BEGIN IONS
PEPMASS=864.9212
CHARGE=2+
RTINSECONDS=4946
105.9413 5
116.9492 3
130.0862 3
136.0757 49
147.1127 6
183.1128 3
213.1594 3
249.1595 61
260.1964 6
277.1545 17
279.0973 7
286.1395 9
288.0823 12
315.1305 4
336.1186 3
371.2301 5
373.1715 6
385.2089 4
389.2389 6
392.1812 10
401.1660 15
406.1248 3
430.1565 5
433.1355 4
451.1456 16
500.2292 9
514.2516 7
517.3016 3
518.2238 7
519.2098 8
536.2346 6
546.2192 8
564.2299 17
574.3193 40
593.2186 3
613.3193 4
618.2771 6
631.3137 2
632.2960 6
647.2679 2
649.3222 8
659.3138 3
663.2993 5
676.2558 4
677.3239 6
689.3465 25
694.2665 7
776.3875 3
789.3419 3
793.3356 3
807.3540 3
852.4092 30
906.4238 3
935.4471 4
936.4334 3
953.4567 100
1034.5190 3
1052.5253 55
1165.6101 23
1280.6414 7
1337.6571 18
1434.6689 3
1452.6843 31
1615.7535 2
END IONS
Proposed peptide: LYDGDLVTYDGQEIK
How sure: confident
Precursor mass error: +1.4 ppm
Cleavages seen: 14 of 14
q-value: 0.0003
Taxon: Blautia producta
Measured neutral mass: 1727.828 Da
Stretches of unproven order: none
Fragment annotation:
m/z 130.0862: y1-17
m/z 136.0757: imm(Y)
m/z 147.1127: y1
m/z 213.1594: int(LV)
m/z 249.1595: a2
m/z 260.1964: y2
m/z 277.1545: b2
m/z 279.0973: int(YD)
m/z 286.1395: int(GDL)
m/z 288.0823: int(DGD)
m/z 315.1305: int(GQE)
m/z 336.1186: int(YDG)
m/z 371.2301: y3-18
m/z 385.2089: int(GDLV)
m/z 389.2389: y3
m/z 392.1812: b3
m/z 401.1660: int(DGDL)
m/z 430.1565: int(DGQE)
m/z 451.1456: int(YDGD)
m/z 517.3016: y4
m/z 536.2346: a5
m/z 546.2192: b5-18
m/z 564.2299: b5
m/z 574.3193: y5
m/z 689.3465: y6
m/z 776.3875: b7
m/z 852.4092: y7
m/z 935.4471: y8-18
m/z 936.4334: y8-17
m/z 953.4567: y8
m/z 1034.5190: y9-18
m/z 1052.5253: y9
m/z 1165.6101: y10
m/z 1280.6414: y11
m/z 1337.6571: y12
m/z 1434.6689: y13-18
m/z 1452.6843: y13
m/z 1615.7535: y14

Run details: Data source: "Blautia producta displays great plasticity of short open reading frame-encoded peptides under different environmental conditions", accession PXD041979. The analysed material came from Blautia producta ATCC 27340 = DSM 2950. Experimental condition: strain: DSM 2950; genome: CP039126; material: cells; time: exponential phase; medium: YCFA; extract: low-molecular-weight fraction, basic depletion (ACN/TEAB). Digestion: trypsin. Ions fragmented via HCD.